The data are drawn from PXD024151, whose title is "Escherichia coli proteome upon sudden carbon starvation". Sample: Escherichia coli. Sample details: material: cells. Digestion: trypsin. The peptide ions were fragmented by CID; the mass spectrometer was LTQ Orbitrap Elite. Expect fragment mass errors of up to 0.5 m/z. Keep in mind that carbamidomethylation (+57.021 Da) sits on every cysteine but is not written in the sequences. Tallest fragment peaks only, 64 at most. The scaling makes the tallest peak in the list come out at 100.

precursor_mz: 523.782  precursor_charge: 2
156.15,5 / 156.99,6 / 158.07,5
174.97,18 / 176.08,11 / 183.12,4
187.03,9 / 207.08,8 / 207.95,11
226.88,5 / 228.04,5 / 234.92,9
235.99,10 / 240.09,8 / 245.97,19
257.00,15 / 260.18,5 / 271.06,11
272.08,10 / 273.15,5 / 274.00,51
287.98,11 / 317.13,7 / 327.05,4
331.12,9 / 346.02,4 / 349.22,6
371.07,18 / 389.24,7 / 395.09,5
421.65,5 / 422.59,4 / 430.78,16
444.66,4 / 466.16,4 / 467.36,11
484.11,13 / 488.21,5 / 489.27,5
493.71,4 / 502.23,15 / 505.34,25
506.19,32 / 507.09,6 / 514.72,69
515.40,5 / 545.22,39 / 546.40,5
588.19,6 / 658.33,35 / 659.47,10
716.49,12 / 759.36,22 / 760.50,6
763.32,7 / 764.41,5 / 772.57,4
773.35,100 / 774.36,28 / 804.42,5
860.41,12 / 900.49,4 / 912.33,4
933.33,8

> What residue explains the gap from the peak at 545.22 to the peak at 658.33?
A residue mass of 113.08, that of leucine or isoleucine (L/I), matches the observed gap of 113.11.

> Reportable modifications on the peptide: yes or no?
Negative.

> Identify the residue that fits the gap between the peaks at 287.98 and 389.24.
The spacing of 101.26 matches threonine (T), whose residue mass is 101.05.

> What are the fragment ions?
y2 +LK = 260.18; y3 +G = 317.13; y5 +NN = 545.22; y6 +L = 658.33; y7 +T = 759.36; y8 +T = 860.41; y8^2 = 430.78; y9^2 +D = 488.21; b2 +AD = 187.03; b3 +T = 287.98; b4 +T = 389.24; b5 +L = 502.23; b9 = 900.49; b3-NH3 = 271.06; b4-H2O = 371.07; b5-H2O = 484.11; a6 = 588.19; prec-H2O^2 = 514.72; y5 13C = 546.40; y6 13C = 659.47; y7 13C = 760.50

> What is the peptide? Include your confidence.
{"ADTTLNNGLK": "99%"}

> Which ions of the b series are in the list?
b2, b3, b4, b5 and b9.

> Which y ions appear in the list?
y2, y3, y5, y6, y7, y8 and y9.

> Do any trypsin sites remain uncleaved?
Count: 0.

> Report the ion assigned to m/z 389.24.
At m/z 389.24: b4, corresponding to the first 4 residues (ADTT), charge 1+.